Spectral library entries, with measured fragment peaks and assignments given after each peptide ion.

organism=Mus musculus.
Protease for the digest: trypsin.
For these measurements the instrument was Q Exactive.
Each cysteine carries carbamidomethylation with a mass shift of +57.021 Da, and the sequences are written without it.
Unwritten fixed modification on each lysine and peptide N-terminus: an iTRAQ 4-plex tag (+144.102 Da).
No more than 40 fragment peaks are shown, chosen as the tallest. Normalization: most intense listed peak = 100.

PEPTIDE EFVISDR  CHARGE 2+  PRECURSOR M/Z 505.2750
112.087 = 6 "imm(R-NH3)"
120.081 = 6 "imm(F)"
145.108 = 21 "whole tag"
145.114 = 8
158.092 = 16 "y1-NH3"
175.119 = 86 "y1"
246.157 = 22 "a1"
247.144 = 7 "int. FV"
255.145 = 10
272.172 = 5
273.119 = 9 "y2-NH3"
274.152 = 26 "b1"
277.118 = 13
280.178 = 5
291.215 = 24
308.173 = 13
360.151 = 16 "y3-NH3"
376.186 = 11
377.176 = 10 "y3"
404.301 = 5
420.260 = 6
421.220 = 28 "b2"
421.256 = 11
459.268 = 10
473.235 = 7 "y4-NH3"
477.279 = 36
490.262 = 22 "y4"
492.294 = 9 "a3"
520.289 = 38 "b3"
589.328 = 19 "y5"
590.366 = 21
633.374 = 6 "b4"
703.447 = 19
736.398 = 63 "y6"
777.408 = 6
835.433 = 6 "b6"
847.429 = 14
864.437 = 20
865.441 = 100
866.512 = 24
Probability correct: 99%

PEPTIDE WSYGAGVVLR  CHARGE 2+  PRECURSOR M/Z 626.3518
110.071 = 9
120.081 = 13
136.076 = 34 "imm(Y)"
145.108 = 33 "whole tag"
158.092 = 7 "y1-NH3"
159.092 = 6 "imm(W)"
174.134 = 6
175.119 = 42 "y1"
202.129 = 18
258.193 = 11
271.176 = 8 "y2-NH3"
288.202 = 6 "y2"
291.215 = 28
331.173 = 8
331.189 = 8 "b1"
337.199 = 16
365.194 = 17
371.277 = 6
420.258 = 7
422.216 = 59
444.257 = 13
454.278 = 8
488.283 = 8
533.342 = 7
541.289 = 76
569.284 = 42
598.312 = 8
607.320 = 7
617.323 = 7
618.331 = 9
654.396 = 15 "y7-NH3"
671.420 = 20 "y7"
732.373 = 6
766.365 = 15 "b6"
769.422 = 12
834.481 = 16 "y8"
860.430 = 6
865.431 = 9 "b7"
921.515 = 64 "y9"
1107.594 = 100
Probability correct: 99%

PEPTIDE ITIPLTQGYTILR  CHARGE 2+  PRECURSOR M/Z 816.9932
110.071 = 30
120.081 = 9
136.076 = 6 "imm(Y)"
145.108 = 18 "whole tag"
159.092 = 4
175.119 = 18 "y1"
183.149 = 6 "int. IP-CO"
211.144 = 5 "int. IP"
230.198 = 5 "a1"
258.193 = 12 "b1"
291.215 = 6
312.192 = 4 "int. TIP"
315.215 = 4
341.231 = 21 "b2-H2O"
359.241 = 30 "b2"
400.304 = 7
426.320 = 4
428.299 = 7
440.251 = 4 "int. PLTQ"
444.330 = 8 "a3"
454.315 = 7 "b3-H2O"
472.326 = 11 "b3"
531.236 = 4
646.263 = 12
722.421 = 6 "y6"
743.372 = 5
775.306 = 10
850.479 = 4 "y7"
922.375 = 6
951.526 = 8 "y8"
1005.412 = 8
1023.422 = 4
1064.607 = 8 "y9"
1117.636 = 8
1143.654 = 4 "y10-H2O"
1144.642 = 6 "y10-NH3"
1161.662 = 100 "y10"
1274.748 = 8 "y11"
1375.795 = 16 "y12"
1488.880 = 9
Probability correct: 99%

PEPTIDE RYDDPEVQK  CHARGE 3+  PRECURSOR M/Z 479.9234
110.071 = 42
145.108 = 23 "whole tag"
163.119 = 44
175.119 = 16
227.102 = 9 "int. PE"
246.157 = 20
254.162 = 15
274.152 = 24
276.166 = 21
289.163 = 14
289.211 = 10
290.154 = 69 "b3++"
291.215 = 100 "y1"
311.675 = 18
320.171 = 15
338.661 = 12 "b4-H2O++"
345.190 = 14
347.667 = 92 "b4++"
388.268 = 10
401.264 = 12 "y2-H2O"
402.246 = 29 "y2-NH3"
406.242 = 25
418.205 = 12
419.274 = 14 "y2"
429.257 = 40
517.309 = 9
518.343 = 16 "y3"
519.324 = 10
579.300 = 12 "b3"
614.376 = 9
616.379 = 56
670.353 = 11
677.300 = 9 "b4-NH3"
687.416 = 25
694.328 = 31 "b4"
744.439 = 10 "y5"
798.450 = 11
813.421 = 12
814.447 = 11
816.461 = 26
Probability correct: 99%